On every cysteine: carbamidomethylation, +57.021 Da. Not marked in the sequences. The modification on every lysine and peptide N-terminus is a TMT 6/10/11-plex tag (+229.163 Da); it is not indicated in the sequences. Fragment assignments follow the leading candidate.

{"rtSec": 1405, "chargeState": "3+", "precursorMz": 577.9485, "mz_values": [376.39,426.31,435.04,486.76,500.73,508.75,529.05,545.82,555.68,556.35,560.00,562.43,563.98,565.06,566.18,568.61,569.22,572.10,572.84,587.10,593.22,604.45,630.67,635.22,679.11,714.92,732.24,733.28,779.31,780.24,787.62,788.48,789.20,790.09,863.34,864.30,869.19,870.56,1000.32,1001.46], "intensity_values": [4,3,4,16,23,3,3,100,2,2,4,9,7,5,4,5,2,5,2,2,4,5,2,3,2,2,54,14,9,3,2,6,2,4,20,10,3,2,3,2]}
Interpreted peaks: 435.04 is y7²⁺; 500.73 is y8²⁺ or b7²⁺; 635.22 is y5; 714.92 is b11²⁺; 732.24 is y6 or b5; 779.31 is b12²⁺; 863.34 is b6; 864.30 is b6 13C
Leading candidate: SGTEQMHPAPYER, confident
Formula: C71[13C]4H115N20[15N]O24S; Mass error: -0.7 ppm; Explained intensity: 35%; Bonds covered: 4 of 12; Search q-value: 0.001; Taxon: Mus musculus; Measured neutral mass: 1730.824 Da

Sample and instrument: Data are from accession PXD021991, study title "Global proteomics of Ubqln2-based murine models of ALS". The study's record names Homo sapiens and Mus musculus. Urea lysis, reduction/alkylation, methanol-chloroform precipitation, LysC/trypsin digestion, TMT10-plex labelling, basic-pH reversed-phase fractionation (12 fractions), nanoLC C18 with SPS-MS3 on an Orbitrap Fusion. Recorded for this sample: material: hippocampus; tmt channels: Ubqln2 knockout and wild type littermates mixed; method: TMT10-plex SPS-MS3, Orbitrap Fusion; fraction: 7. The proteins had been digested by trypsin. The experiment used CID for fragmentation. Fragments were measured at unit resolution, so match them within 0.5 m/z.